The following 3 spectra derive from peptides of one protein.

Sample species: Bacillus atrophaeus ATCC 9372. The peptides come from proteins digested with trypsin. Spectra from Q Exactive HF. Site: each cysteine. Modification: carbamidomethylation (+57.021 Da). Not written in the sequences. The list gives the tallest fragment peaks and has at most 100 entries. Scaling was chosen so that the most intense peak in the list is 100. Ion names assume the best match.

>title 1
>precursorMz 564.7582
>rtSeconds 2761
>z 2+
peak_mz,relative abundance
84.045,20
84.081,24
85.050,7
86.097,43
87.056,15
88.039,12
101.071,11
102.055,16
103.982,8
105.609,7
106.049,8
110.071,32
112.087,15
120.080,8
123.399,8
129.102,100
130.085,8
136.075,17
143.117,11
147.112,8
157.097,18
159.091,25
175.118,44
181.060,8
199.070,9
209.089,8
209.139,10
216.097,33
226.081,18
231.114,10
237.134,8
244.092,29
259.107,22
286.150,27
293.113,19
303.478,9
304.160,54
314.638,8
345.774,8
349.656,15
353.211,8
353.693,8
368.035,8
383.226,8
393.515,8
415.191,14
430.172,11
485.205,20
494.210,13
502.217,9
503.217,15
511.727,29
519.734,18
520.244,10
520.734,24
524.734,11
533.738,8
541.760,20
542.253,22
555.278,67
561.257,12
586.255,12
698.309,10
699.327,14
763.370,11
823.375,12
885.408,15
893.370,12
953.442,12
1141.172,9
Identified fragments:
imm E-H2O 84.045
imm L/I 86.097
a1 87.056
y1-H2O 88.039
imm Q 101.071
imm E 102.055
y1 106.049
imm H 110.071
imm W 159.091
a2 216.097
b2-H2O 226.081
b2 244.092
b3 430.172
y4 485.205
y5 586.255
y7 885.408
Sequence: NEWLTHQNS - near certain

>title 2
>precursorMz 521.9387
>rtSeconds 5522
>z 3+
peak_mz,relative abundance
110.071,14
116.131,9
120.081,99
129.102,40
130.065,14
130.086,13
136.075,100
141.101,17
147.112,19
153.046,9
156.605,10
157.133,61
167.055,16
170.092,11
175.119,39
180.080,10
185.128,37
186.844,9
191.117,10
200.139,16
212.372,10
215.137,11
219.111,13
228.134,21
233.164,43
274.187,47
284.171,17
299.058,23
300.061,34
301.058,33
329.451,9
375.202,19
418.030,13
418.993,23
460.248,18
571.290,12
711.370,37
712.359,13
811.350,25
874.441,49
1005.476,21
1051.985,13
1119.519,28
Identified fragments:
imm H 110.071
imm F 120.081
y1-H2O 129.102
y1-NH3 130.086
imm Y 136.075
y1 147.112
a2 157.133
b2 185.128
internal AF-CO 191.117
internal IN-CO 200.139
internal AF 219.111
internal IN 228.134
y2 284.171
internal FIN 375.202
y6 711.370
y7 874.441
y8 1005.476
y9 1119.519
Sequence: LAFINMYGEIQHK - near certain

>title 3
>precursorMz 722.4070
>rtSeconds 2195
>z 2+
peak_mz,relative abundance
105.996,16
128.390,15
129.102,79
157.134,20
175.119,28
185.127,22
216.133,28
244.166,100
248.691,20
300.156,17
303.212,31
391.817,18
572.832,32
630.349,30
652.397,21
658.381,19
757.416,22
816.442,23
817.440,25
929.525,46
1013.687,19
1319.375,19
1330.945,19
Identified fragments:
y1-H2O 129.102
a2 157.134
b2 185.127
internal SK 216.133
y2 244.166
b3 300.156
y10++ 572.832
y11++ 630.349
b7 757.416
y7 816.442
y8 929.525
Sequence: AIDSKLEEVSKPK - near certain

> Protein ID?
Glucokinase (BATR1942_10740, A0ABN3ZAU9).

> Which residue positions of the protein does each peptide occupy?
LAFINMYGEIQHK (18-30), AIDSKLEEVSKPK (49-61), NEWLTHQNS (313-321).

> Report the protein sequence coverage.
The sequence coverage is 35 of 321 residues, equal to 11%.